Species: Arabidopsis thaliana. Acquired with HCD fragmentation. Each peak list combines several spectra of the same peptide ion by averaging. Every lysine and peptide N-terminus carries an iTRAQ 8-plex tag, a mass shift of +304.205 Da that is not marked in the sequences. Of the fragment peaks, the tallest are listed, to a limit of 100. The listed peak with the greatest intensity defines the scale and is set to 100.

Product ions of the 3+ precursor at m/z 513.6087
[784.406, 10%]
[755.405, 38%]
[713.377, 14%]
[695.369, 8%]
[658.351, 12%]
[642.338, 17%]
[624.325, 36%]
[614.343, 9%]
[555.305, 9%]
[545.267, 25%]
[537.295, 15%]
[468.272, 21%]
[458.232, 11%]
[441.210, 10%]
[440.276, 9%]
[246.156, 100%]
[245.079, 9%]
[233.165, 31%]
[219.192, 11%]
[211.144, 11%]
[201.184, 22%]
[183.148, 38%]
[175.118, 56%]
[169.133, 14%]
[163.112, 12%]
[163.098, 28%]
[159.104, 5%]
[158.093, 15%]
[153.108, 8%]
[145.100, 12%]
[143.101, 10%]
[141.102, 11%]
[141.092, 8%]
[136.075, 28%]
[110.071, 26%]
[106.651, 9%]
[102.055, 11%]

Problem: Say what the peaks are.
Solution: 136.075 immonium Y; 158.093 y1-NH3; 175.118 y1; 183.148 internal PL-CO; 211.144 internal PL; 246.156 y2; 440.276 a1; 441.210 y4-NH3; 458.232 y4; 468.272 b1; 537.295 b2-H2O; 545.267 y5; 555.305 b2; 614.343 a3; 624.325 b3-H2O; 642.338 b3; 658.351 y6; 695.369 b4-H2O; 713.377 b4; 755.405 y7; 784.406 b5

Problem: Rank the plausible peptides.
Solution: YSSAAPLSPDAR (confidence 99%)

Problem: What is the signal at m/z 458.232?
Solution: The signal at m/z 458.232 corresponds to y4, namely the last 4 residues (PDAR), charge 1+.

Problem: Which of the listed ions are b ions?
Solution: b1, b2, b3, b4 and b5.